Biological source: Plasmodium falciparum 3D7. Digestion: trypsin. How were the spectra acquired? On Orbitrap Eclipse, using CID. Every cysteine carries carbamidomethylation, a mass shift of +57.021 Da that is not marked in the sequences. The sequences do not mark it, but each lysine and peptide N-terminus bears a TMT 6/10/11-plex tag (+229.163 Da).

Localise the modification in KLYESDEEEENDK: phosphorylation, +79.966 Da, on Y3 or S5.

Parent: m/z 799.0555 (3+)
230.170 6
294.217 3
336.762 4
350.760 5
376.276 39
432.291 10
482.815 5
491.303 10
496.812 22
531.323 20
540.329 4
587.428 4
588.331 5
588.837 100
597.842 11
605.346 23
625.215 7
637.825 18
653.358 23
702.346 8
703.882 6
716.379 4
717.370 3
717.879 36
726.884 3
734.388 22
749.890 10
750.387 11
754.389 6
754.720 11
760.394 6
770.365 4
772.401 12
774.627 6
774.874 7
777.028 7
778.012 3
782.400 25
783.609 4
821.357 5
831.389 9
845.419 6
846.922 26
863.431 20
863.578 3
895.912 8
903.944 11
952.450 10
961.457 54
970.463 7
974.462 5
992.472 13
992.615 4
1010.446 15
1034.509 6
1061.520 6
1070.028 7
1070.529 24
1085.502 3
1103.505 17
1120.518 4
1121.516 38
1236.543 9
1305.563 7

The modification is on S5: KLYES(+79.97)DEEEENDK. With the modification on S5 there is a fit to b3^2 at 432.291, b4^2 at 496.812 and b4 at 992.615; with it on Y3 there is not.

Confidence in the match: 99%
Fragment assignments: b6-H3PO4^2 588.837 | b12-H3PO4^2 961.457 | y1 376.276 | y7 1121.516 | b8-H3PO4^2 717.879 | b10-H3PO4^2 846.922 | b9-H3PO4^2 782.400 | y3 605.346 | b7-H3PO4^2 653.358 | y4 734.388 | b4^2 496.812 | y5 863.431 | b5-H3PO4^2 531.323 | b6^2 637.825 | y7-H2O 1103.505 | b12^2 1010.446 | y6 992.472 | b11-H3PO4^2 903.944 | b3^2 432.291 | y2 491.303 | y8 1236.543 | b9^2 831.389 | b10^2 895.912 | b7^2 702.346 | y9-H3PO4 1305.563 | tag ion 230.170 | y5-H2O 845.419 | y6-H2O 974.462 | b2^2 350.760 | b1 587.428 | y4-H2O 716.379 | b4 992.615 | b1^2 294.217 | b3 863.578